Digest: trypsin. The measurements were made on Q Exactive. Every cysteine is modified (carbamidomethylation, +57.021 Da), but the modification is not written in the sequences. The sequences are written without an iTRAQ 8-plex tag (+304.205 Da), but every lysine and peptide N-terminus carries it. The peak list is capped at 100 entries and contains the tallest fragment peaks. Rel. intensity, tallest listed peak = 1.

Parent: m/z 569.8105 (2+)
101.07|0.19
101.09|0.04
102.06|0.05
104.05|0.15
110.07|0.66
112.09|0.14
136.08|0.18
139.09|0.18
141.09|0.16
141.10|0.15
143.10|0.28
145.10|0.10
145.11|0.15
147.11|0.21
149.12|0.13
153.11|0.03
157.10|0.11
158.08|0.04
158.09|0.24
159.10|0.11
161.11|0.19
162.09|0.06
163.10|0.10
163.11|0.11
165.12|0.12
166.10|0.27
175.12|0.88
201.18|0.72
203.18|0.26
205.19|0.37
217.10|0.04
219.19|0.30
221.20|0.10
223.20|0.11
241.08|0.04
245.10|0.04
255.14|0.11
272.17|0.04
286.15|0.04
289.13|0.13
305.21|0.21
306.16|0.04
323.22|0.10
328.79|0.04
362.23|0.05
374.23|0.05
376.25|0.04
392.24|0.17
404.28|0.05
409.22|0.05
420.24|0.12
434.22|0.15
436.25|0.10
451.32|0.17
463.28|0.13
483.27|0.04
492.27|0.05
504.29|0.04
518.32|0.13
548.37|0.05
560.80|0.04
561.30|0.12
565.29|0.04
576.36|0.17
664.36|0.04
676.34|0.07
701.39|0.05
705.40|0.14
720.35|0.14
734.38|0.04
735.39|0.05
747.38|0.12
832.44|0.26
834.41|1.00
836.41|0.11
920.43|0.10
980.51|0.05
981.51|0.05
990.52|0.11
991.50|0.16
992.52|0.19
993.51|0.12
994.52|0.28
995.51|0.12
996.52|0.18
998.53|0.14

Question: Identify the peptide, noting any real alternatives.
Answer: SALEQMR, 0.98

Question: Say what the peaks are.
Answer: 101.07 -> imm. Q, 102.06 -> imm. E, 104.05 -> imm. M, 112.09 -> imm. R-NH3, 158.09 -> y1-NH3+, 175.12 -> y1+, 289.13 -> y2-NH3+, 305.21 -> intact tag, 306.16 -> y2+, 392.24 -> b1+, 434.22 -> y3+, 463.28 -> b2+, 548.37 -> a3+, 560.80 -> prec-H2O++, 561.30 -> prec-NH3++, 576.36 -> b3+, 676.34 -> y5+, 705.40 -> b4+, 747.38 -> y6+